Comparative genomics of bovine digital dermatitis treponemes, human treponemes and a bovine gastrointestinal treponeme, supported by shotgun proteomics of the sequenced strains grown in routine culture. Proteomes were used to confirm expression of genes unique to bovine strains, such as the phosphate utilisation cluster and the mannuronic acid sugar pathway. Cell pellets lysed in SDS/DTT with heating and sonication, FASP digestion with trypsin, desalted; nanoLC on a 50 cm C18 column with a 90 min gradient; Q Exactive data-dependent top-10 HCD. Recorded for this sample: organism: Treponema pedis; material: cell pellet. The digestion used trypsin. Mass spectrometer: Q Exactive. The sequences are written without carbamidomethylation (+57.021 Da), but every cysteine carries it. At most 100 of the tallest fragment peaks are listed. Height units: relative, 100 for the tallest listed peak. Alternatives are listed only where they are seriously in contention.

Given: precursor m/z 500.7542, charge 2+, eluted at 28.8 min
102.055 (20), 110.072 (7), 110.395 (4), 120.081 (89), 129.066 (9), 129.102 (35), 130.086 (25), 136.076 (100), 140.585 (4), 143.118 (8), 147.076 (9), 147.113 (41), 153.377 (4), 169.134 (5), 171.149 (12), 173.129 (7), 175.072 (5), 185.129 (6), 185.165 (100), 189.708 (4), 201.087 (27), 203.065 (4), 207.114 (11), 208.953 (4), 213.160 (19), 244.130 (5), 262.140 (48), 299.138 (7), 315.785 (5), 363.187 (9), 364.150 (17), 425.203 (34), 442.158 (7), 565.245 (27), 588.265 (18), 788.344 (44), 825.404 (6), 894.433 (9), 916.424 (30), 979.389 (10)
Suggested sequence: VIAEYYDK, confident
Calculated monoisotopic mass: 999.4913 Da; Intensity explained: 65%; Bonds covered: 5 of 7; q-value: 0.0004; Precursor neutral mass: 999.494 Da; Stretches of unproven order: V1-I2, A3-E4
Identified fragments:
| m/z | ion |
|---|---|
| 102.055 | immonium E |
| 129.102 | y(1)-H2O |
| 130.086 | y(1)-NH3 |
| 136.076 | immonium Y |
| 147.113 | y(1) |
| 185.129 | internal IA |
| 185.165 | a(2) |
| 201.087 | internal AE |
| 213.160 | b(2) |
| 244.130 | y(2)-H2O |
| 262.140 | y(2) |
| 364.150 | internal AEY |
| 425.203 | y(3) |
| 442.158 | internal YYD |
| 588.265 | y(4) |
| 788.344 | y(6) |